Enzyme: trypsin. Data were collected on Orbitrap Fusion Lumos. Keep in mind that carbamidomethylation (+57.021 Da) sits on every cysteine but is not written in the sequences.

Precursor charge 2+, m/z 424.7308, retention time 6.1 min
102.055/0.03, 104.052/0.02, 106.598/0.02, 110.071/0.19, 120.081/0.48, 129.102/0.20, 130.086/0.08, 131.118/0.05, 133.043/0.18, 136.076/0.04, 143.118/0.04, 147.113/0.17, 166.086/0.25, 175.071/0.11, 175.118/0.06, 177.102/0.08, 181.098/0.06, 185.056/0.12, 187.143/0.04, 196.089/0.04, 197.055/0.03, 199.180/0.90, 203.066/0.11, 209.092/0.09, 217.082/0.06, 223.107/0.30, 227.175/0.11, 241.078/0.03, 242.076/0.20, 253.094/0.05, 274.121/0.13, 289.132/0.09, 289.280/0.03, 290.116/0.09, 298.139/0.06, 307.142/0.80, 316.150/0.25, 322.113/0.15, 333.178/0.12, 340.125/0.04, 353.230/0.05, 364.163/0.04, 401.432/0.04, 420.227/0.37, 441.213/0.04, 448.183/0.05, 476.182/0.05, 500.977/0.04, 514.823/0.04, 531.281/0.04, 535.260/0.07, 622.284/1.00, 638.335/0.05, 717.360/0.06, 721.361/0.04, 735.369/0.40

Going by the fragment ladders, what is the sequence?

A precursor at m/z 424.7308 with charge 2+ means a neutral mass of 847.447 Da.

Beginning at water plus a proton (19.018), read the y ions from the C-terminus:
y1 147.113: +128.095 = K
y2 307.142: +160.029 = C(+57.02)
y3 420.227: +113.085 = L/I
y5 622.284: +202.057 = a gap that could be D + S
y6 735.369: +113.085 = L/I
From: last y ion; to: whole peptide (MH+); difference: 113.09 = L/I

Reading, N- to C-terminus: LL<202.057>LCK (unresolved stretches are given as masses). Read L as L or I.

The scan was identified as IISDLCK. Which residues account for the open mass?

SD accounts for the 202.057 gap (calc. 202.059).
The whole peptide comes to 847.447 Da, against 847.447 measured.

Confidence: almost certain, 99%
Peak assignments:
- 129.102: y1-18
- 130.086: y1-17
- 133.043: immonium C(cam)
- 147.113: y1
- 175.071: internal SD-28
- 185.056: internal SD-18
- 199.180: a2
- 203.066: internal SD
- 227.175: b2
- 274.121: internal LC
- 289.132: y2-18
- 290.116: y2-17
- 298.139: internal ISD-18
- 307.142: y2
- 316.150: internal ISD
- 420.227: y3
- 476.182: internal SDLC
- 622.284: y5
- 717.360: y6-18
- 735.369: y6